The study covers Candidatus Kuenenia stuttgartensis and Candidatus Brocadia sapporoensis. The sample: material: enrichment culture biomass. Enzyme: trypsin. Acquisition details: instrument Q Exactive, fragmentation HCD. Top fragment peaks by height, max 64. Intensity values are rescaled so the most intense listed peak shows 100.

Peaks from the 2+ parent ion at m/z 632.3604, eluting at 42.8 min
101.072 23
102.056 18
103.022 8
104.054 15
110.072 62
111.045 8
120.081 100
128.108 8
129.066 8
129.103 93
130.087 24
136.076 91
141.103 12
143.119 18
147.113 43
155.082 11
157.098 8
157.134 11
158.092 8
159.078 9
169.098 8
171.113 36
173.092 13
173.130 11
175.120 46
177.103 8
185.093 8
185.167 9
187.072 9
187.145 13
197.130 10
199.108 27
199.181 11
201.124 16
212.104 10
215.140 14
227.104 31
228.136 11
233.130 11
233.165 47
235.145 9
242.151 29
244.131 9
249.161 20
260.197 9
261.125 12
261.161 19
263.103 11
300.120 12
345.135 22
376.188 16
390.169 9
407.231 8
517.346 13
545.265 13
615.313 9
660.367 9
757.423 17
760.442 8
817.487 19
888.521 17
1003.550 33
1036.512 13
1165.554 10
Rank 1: LFDASNVTIRK 99%
PTMs: none
Precursor error: +6.3 ppm
Cleavages seen: 5 of 10
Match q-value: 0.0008
Stretches of unproven order: L1-F2, S5-V7, T8-R10
Peak identities: 120.081 is Imm-F, 129.103 is y1-H2O, 130.087 is y1-NH3, 147.113 is y1, 233.165 is a2, 261.161 is b2, 376.188 is b3, 517.346 is y4, 817.487 is y7, 888.521 is y8, 1003.550 is y9